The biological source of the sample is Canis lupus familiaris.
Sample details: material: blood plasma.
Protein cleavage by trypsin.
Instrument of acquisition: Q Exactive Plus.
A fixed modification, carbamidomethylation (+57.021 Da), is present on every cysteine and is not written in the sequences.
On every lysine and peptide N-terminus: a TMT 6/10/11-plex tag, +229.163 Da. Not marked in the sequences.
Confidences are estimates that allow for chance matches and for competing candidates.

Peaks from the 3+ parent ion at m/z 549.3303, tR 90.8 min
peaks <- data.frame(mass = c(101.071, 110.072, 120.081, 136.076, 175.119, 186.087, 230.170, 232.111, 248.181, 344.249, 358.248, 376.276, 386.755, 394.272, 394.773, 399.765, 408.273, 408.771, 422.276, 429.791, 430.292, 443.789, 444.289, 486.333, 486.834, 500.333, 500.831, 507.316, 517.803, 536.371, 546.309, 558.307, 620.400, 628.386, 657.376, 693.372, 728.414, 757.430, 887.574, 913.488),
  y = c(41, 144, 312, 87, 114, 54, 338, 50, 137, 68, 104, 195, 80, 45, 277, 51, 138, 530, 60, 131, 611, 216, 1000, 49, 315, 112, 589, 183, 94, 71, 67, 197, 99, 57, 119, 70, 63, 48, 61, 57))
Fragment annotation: 376.276 (y1), 507.316 (y2), 620.400 (y3), 558.307 (b4), 657.376 (b5), 728.414 (b6), 913.488 (b8), 101.071 (Q immonium), 230.170 (intact tag)
Plausible peptides:
* GAAEVAGQLIMK, fairly high, 90%
PTMs: only the fixed ones; Precursor mass error: +3.2 ppm; Share of listed intensity explained: 18%; Bonds covered: 7 of 11